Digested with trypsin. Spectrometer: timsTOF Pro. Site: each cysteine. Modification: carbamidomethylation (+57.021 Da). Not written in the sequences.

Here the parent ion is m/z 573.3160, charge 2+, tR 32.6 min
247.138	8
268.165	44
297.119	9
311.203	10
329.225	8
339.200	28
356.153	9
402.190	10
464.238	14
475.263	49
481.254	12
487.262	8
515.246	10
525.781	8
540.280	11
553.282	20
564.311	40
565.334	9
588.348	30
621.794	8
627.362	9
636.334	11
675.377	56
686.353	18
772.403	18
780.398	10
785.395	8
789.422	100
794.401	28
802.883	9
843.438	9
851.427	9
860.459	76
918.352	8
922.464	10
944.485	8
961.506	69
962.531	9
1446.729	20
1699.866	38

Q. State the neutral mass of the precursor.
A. Using (m/z − 1.00728) × 2, the mass is 1144.617 Da.

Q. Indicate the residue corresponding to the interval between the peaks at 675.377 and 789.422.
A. Measured gap 114.045 versus residue mass 114.043: a match to asparagine (N).

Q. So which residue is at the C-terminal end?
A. Arginine, written R.

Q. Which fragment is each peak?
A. y4 (475.263), y5 +I (588.348), y6 +S (675.377), y7 +N (789.422), y8 +A (860.459), y9 +T (961.506), y9²⁺ (481.254), y8-NH3 (843.438), y9-NH3 (944.485), b3-H2O (268.165), b4-H2O (339.200), b6-H2O (540.280), parent-H2O²⁺ (564.311)

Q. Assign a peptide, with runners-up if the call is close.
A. ALTANSISVNR
Assignment confidence: firm

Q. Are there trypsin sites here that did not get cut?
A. The peptide contains none.

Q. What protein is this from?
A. Tyrosine--tRNA ligase (tyrS, A5FMI1), residues 386 to 396.